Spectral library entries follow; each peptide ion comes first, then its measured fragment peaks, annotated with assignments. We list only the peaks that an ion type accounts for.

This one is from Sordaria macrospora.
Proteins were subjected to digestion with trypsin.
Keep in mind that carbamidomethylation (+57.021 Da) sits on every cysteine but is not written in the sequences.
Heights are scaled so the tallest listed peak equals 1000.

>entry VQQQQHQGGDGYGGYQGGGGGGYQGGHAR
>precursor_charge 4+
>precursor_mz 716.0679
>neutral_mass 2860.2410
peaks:
211.107 = 92 <b2-NH3+>
228.135 = 203 <b2+>
229.093 = 15 <internal-GGGG>
246.156 = 78 <y2+>
257.125 = 30 <internal-QQ>
278.114 = 25 <internal-GYG>
292.128 = 51 <internal-YQ>
304.652 = 20 <y6-NH3++>
356.193 = 29 <b3+>
383.215 = 26 <y3+>
394.688 = 16 <y7++>
406.173 = 14 <internal-GGYQ>
440.237 = 22 <y4+>
451.712 = 29 <y9++>
497.258 = 297 <y5+>
508.736 = 55 <y11++>
537.245 = 40 <y12++>
608.292 = 18 <y6-NH3+>
625.318 = 205 <y6+>
711.808 = 80 <prec-NH3++++>
739.830 = 25 <y16++>
759.820 = 19 <y17-NH3++>
788.371 = 100 <y7+>
845.396 = 96 <y8+>
877.421 = 28 <b7+>
902.417 = 140 <y9+>
959.436 = 226 <y10+>
1016.456 = 189 <y11+>
1073.483 = 150 <y12+>
1113.490 = 29 <y13-NH3+>
1130.511 = 1000 <y13+>
1241.527 = 174 <y14-NH3+>
1326.577 = 22 <b12+>
1440.630 = 55 <b14+>
1535.660 = 200 <y17+>
Conf.: 99%

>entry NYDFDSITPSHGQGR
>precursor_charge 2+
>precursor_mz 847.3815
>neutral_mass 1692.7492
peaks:
120.078 = 41 <imm. F>
136.076 = 97 <imm. Y>
175.118 = 25 <y1+>
232.140 = 39 <y2+>
235.108 = 24 <internal-DF-CO>
250.118 = 312 <a2+>
261.087 = 64 <b2-NH3+>
263.102 = 35 <internal-DF>
278.113 = 309 <b2+>
279.097 = 26 <internal-YD>
332.122 = 23 <internal-FDS-H2O>
350.133 = 22 <internal-FDS>
360.199 = 22 <y3+>
369.683 = 16 <y7++>
375.130 = 23 <b3-H2O+>
376.112 = 47 <b3-NH3+>
378.128 = 29 <internal-DFD>
393.139 = 215 <b3+>
417.219 = 169 <y4+>
420.210 = 31 <y8++>
465.161 = 29 <internal-DFDS>
512.213 = 18 <a4+>
520.268 = 30 <y10++>
540.206 = 38 <b4+>
541.193 = 30 <internal-YDFD>
554.277 = 78 <y5+>
637.221 = 21 <b5-H2O+>
638.203 = 32 <b5-NH3+>
641.314 = 44 <y6+>
651.312 = 52 <y12++>
655.233 = 42 <b5+>
708.831 = 44 <y13++>
720.350 = 27 <y7-H2O+>
721.334 = 37 <y7-NH3+>
723.295 = 21 <b13-NH3++>
724.256 = 45 <b6-H2O+>
725.240 = 22 <b6-NH3+>
738.362 = 1000 <y7+>
742.262 = 50 <b6+>
821.386 = 53 <y8-H2O+>
837.336 = 30 <b7-H2O+>
839.413 = 675 <y8+>
952.498 = 202 <y9+>
1021.505 = 22 <y10-H2O+>
1039.524 = 390 <y10+>
1136.527 = 39 <y11-H2O+>
1154.555 = 317 <y11+>
1301.611 = 191 <y12+>
1416.646 = 253 <y13+>
Conf.: 99%

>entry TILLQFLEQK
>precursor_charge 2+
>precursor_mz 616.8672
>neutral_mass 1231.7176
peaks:
86.094 = 169 <imm. L/I>
101.071 = 74 <imm. Q>
120.081 = 15 <imm. F>
129.103 = 33 <y1-H2O+>
130.086 = 16 <y1-NH3+>
147.112 = 37 <y1+>
187.144 = 1000 <a2+>
199.181 = 110 <internal-IL-CO>
215.139 = 477 <b2+>
227.175 = 66 <internal-IL>
233.164 = 13 <internal-FL-CO>
242.150 = 40 <internal-LQ>
243.133 = 14 <internal-LE>
257.161 = 40 <y2-H2O+>
258.109 = 11 <internal-EQ>
258.145 = 62 <y2-NH3+>
261.160 = 25 <internal-FL>
275.171 = 73 <y2+>
276.134 = 24 <internal-QF>
310.212 = 17 <b3-H2O+>
328.224 = 161 <b3+>
355.233 = 44 <internal-LLQ>
386.202 = 106 <y3-H2O+>
389.217 = 55 <internal-LQF>
390.203 = 20 <internal-FLE>
404.215 = 63 <y3+>
441.306 = 13 <b4+>
502.303 = 49 <internal-LLQF>
517.297 = 92 <y4+>
518.262 = 31 <internal-QFLE>
664.366 = 182 <y5+>
774.411 = 64 <y6-H2O+>
775.398 = 132 <y6-NH3+>
792.426 = 220 <y6+>
888.472 = 10 <y7-NH3+>
905.507 = 282 <y7+>
1018.594 = 460 <y8+>
Conf.: 99%

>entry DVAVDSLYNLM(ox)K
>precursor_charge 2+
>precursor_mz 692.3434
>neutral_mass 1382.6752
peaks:
129.103 = 98 <y1-H2O+>
136.076 = 122 <imm. Y>
143.118 = 211 <internal-VA-CO>
147.112 = 96 <y1+>
171.113 = 135 <internal-VA>
173.128 = 92 <internal-SL-CO>
187.108 = 982 <a2+>
201.124 = 88 <internal-SL>
215.103 = 1000 <b2+>
286.139 = 907 <b3+>
294.147 = 138 <y2+>
357.212 = 66 <a4+>
385.209 = 34 <b4+>
407.232 = 126 <y3+>
457.275 = 85 <y4-CH4SO+>
521.276 = 202 <y4+>
620.342 = 151 <y5-CH4SO+>
684.340 = 254 <y5+>
733.420 = 72 <y6-CH4SO+>
797.413 = 102 <y6+>
820.454 = 144 <y7-CH4SO+>
884.454 = 203 <y7+>
935.480 = 412 <y8-CH4SO+>
999.482 = 488 <y8+>
1034.553 = 180 <y9-CH4SO+>
1098.545 = 160 <y9+>
1105.587 = 160 <y10-CH4SO+>
1169.576 = 113 <y10+>
Conf.: 99%